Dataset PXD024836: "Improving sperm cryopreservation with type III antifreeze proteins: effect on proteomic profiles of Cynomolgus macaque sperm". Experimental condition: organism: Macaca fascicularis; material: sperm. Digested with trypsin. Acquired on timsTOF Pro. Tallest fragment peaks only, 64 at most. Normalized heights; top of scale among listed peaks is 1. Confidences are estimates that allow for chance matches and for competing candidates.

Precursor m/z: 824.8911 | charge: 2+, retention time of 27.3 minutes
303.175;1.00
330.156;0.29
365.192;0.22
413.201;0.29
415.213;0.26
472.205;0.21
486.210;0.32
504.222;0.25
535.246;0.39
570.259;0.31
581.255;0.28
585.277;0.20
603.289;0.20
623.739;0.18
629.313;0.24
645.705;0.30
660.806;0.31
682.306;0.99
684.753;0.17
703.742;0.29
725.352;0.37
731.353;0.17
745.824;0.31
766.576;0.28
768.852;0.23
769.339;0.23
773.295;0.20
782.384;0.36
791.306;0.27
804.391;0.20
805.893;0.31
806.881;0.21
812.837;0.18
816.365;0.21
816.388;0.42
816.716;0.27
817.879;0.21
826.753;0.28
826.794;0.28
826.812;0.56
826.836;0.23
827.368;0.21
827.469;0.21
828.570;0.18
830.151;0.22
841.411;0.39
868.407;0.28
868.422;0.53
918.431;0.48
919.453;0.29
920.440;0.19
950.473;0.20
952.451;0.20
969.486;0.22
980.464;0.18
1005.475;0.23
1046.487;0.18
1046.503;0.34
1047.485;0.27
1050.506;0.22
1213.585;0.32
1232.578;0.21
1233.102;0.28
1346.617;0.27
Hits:
#1 LSESSVQHVTYDQR: confident
Mods: none
Chemical formula: C69H109N21O26
Monoisotopic mass: 1647.7853 Da
Precursor error: -10.7 ppm
Explained intensity: 37%
Bond coverage: 9 of 13
Annotation: 303.18 y2; 330.16 b3; 365.19 internal-VQH; 486.21 b5-H2O; 504.22 b5; 581.26 y4; 585.28 b6-H2O; 603.29 b6; 682.31 y5; 731.35 b7; 816.39 parent-NH3 2+; 868.42 b8; 918.43 y7; 950.47 b9-NH3; 1046.50 y8; 1050.51 b10-H2O; 1213.59 b11-H2O; 1232.58 y10; 1346.62 b12